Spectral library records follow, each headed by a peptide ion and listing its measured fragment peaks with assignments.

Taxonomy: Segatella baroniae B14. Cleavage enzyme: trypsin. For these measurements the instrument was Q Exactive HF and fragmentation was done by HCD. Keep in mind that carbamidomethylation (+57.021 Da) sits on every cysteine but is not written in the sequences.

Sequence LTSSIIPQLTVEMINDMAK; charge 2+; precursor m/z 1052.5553
165.521 ... 4, 165.632 ... 3
165.744 ... 1, 171.077 ... 2
173.128 ... 2, 187.144 ... 2 (a2)
197.128 ... 2 (b2-H2O), 199.180 ... 2 (internal II-CO)
201.124 ... 1 (y2-NH3), 215.139 ... 6 (b2)
218.150 ... 1 (y2), 226.119 ... 7 (internal PQ)
227.175 ... 4 (internal II), 240.098 ... 2
258.109 ... 4, 266.150 ... 1
270.145 ... 8 (internal SSI-H2O), 283.201 ... 2
284.161 ... 4 (b3-H2O), 288.155 ... 4 (internal SSI)
296.196 ... 4 (internal SII-H2O), 302.171 ... 1 (b3)
310.213 ... 1, 314.207 ... 2 (internal SII)
326.171 ... 2, 328.223 ... 3
335.171 ... 1, 339.203 ... 7 (internal IPQ)
343.199 ... 3 (internal QLT), 349.191 ... 2 (y3)
353.182 ... 10, 361.207 ... 2 (a4)
371.192 ... 23 (b4-H2O), 372.412 ... 1
379.235 ... 2, 383.228 ... 3
389.203 ... 10 (b4), 397.243 ... 2
401.239 ... 3 (internal SSII), 409.280 ... 2
422.239 ... 4, 438.270 ... 2
439.255 ... 3, 440.250 ... 4 (internal PQLT)
448.255 ... 4, 449.248 ... 1
456.282 ... 6, 457.268 ... 4
464.217 ... 2 (y4), 466.266 ... 16
474.292 ... 11 (a5), 484.276 ... 23 (b5-H2O)
492.316 ... 1, 496.313 ... 1
502.287 ... 14 (b5), 521.310 ... 3
539.320 ... 2 (internal PQLTV), 552.341 ... 2
569.367 ... 2, 570.356 ... 2
574.290 ... 1, 578.260 ... 7 (y5)
579.352 ... 5, 587.378 ... 2 (a6)
597.361 ... 5 (b6-H2O), 615.371 ... 3 (b6)
650.351 ... 1, 668.363 ... 4 (internal PQLTVE)
691.345 ... 6 (y6), 723.402 ... 1
736.861 ... 2 (y13-NH3^2+), 745.373 ... 6 (y13^2+)
781.397 ... 3, 782.380 ... 1
799.402 ... 5, 801.911 ... 2 (y14^2+)
802.417 ... 2 (y14^2+ iso1), 822.381 ... 9 (y7)
884.495 ... 1, 894.479 ... 2
912.486 ... 5, 933.417 ... 1 (y8-H2O)
951.427 ... 10 (y8), 1026.533 ... 2
1027.522 ... 1, 1050.495 ... 6 (y9)
1141.556 ... 6, 1151.543 ... 12 (y10)
1254.629 ... 1, 1264.627 ... 9 (y11)
1272.594 ... 2, 1326.620 ... 1
1343.642 ... 2, 1375.661 ... 2 (y12-NH3)
1392.687 ... 3 (y12), 1454.705 ... 2
1471.737 ... 4 (y13-H2O), 1472.720 ... 6 (y13-NH3)
1489.740 ... 100 (y13), 1602.823 ... 13 (y14)
ID confidence: high, 99%

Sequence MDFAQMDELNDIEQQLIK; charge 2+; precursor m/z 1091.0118
191.118 ... 8 (internal FA-CO), 200.103 ... 13 (internal AQ)
201.069 ... 6, 215.582 ... 7
219.079 ... 7 (a2), 219.113 ... 11 (internal FA)
235.108 ... 11 (internal DF-CO), 240.097 ... 5 (internal EQ-H2O)
245.076 ... 6 (internal DE), 247.075 ... 56 (b2)
257.124 ... 6 (internal QQ), 258.108 ... 5 (internal EQ)
260.107 ... 4 (internal QM), 260.196 ... 12 (y2)
263.103 ... 12 (internal DF), 334.139 ... 17 (internal DFA)
343.160 ... 7 (internal LND), 347.171 ... 23 (internal FAQ)
353.181 ... 5, 358.107 ... 8
358.162 ... 5 (internal DEL), 368.156 ... 7 (internal EQQ-H2O)
373.281 ... 17 (y3), 375.132 ... 13 (internal QMD)
376.124 ... 6, 386.164 ... 5 (internal EQQ)
394.143 ... 79 (b3), 419.172 ... 8
429.144 ... 6, 432.158 ... 6
437.187 ... 10 (a4), 446.168 ... 7 (internal AQMD)
447.167 ... 8 (b4-H2O), 462.197 ... 15 (internal DFAQ)
465.180 ... 36 (b4), 472.199 ... 6
482.206 ... 14, 484.311 ... 8 (y4-NH3)
487.152 ... 8, 499.251 ... 9 (internal IEQQ)
500.214 ... 5, 501.340 ... 22 (y4)
503.197 ... 6, 504.178 ... 5 (internal QMDE)
565.239 ... 5, 575.221 ... 7
576.214 ... 11 (b5-NH3), 593.239 ... 38 (b5)
594.235 ... 5, 600.246 ... 6
611.387 ... 6, 612.375 ... 15 (y5-NH3)
629.398 ... 35 (y5), 631.253 ... 10
648.283 ... 5, 700.312 ... 5
702.375 ... 5, 718.271 ... 5
724.277 ... 12 (b6), 728.317 ... 6
740.429 ... 7 (y6-H2O), 758.441 ... 56 (y6)
824.385 ... 10, 829.322 ... 6
839.301 ... 10 (b7), 841.406 ... 15
849.922 ... 7 (y14-H2O^2+), 871.525 ... 34 (y7)
937.460 ... 5, 950.366 ... 5
954.479 ... 7, 968.346 ... 12 (b8)
986.550 ... 35 (y8), 1081.438 ... 6 (b9)
1083.564 ... 14 (y9-NH3), 1085.468 ... 7
1100.593 ... 89 (y9), 1196.640 ... 6
1198.542 ... 11, 1213.679 ... 56 (y10)
1216.510 ... 6, 1310.502 ... 6 (b11)
1312.590 ... 4, 1324.719 ... 10 (y11-H2O)
1325.712 ... 10 (y11-H2O iso1), 1329.591 ... 7
1342.719 ... 43 (y11), 1343.742 ... 18
1439.708 ... 7, 1440.706 ... 13
1457.746 ... 95 (y12), 1523.742 ... 7
1570.755 ... 6, 1571.772 ... 11 (y13-NH3)
1588.787 ... 100 (y13), 1698.818 ... 6
1699.817 ... 33 (y14-NH3), 1716.846 ... 26 (y14)
1752.862 ... 4, 1787.884 ... 12 (y15)
ID confidence: high, 99%

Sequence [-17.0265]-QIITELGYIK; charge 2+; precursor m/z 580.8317
84.045 ... 3 (a1), 84.081 ... 7 (imm(K-NH3))
86.097 ... 100 (imm(L/I)), 87.056 ... 1
91.058 ... 2, 91.492 ... 2
91.498 ... 2, 101.071 ... 2 (imm(Q))
104.053 ... 7, 110.072 ... 2
120.081 ... 14, 129.066 ... 2
129.103 ... 10 (y1-H2O), 130.065 ... 2
130.086 ... 9 (y1-NH3), 136.076 ... 17 (imm(Y))
147.113 ... 16 (y1), 157.134 ... 1
159.091 ... 3, 167.055 ... 3
168.066 ... 1, 169.133 ... 1
173.128 ... 3, 175.119 ... 2
183.150 ... 1, 185.092 ... 2
187.144 ... 7 (internal IT-CO), 193.097 ... 1 (internal GY-CO)
197.129 ... 20 (a2), 201.124 ... 1
203.102 ... 6 (internal TE-CO), 207.113 ... 2 (b2-H2O)
211.144 ... 2, 213.087 ... 5 (internal TE-H2O)
214.155 ... 2, 215.139 ... 10 (internal IT)
216.098 ... 3, 221.092 ... 3 (internal GY)
225.123 ... 4 (b2), 230.114 ... 2
231.096 ... 9 (internal TE), 242.149 ... 2
242.187 ... 2 (y2-H2O), 244.163 ... 1
249.161 ... 2, 260.197 ... 12 (y2)
294.178 ... 1, 300.156 ... 1 (internal ELG)
301.201 ... 2, 301.237 ... 2
310.213 ... 5 (a3), 324.191 ... 2
326.169 ... 2, 334.177 ... 7 (internal LGY)
338.209 ... 7 (b3), 341.215 ... 2
344.175 ... 4, 375.205 ... 2
394.243 ... 2, 401.204 ... 3 (internal TELG)
403.226 ... 2 (y7-H2O^2+), 412.254 ... 2
417.210 ... 2, 419.262 ... 3
421.245 ... 15 (b4-H2O), 423.260 ... 6 (y3)
435.224 ... 2, 439.255 ... 11 (b4)
445.203 ... 1, 447.259 ... 2 (internal LGYI)
459.770 ... 2 (y8-H2O^2+), 463.216 ... 3 (internal ELGY)
472.259 ... 17, 474.260 ... 4
476.002 ... 1, 476.997 ... 2
480.281 ... 22 (y4), 536.276 ... 3
546.258 ... 4, 550.286 ... 7 (b5-H2O)
564.269 ... 5, 568.298 ... 3 (b5)
571.324 ... 1, 593.365 ... 34 (y5)
604.382 ... 1, 622.393 ... 2
659.338 ... 2, 677.344 ... 2
704.395 ... 5 (y6-H2O), 722.408 ... 25 (y6)
735.409 ... 1, 753.428 ... 2
754.445 ... 1, 769.406 ... 1
786.414 ... 3, 805.439 ... 2 (y7-H2O)
823.455 ... 55 (y7), 833.438 ... 2
886.481 ... 2, 936.546 ... 4 (y8)
ID confidence: high, 99%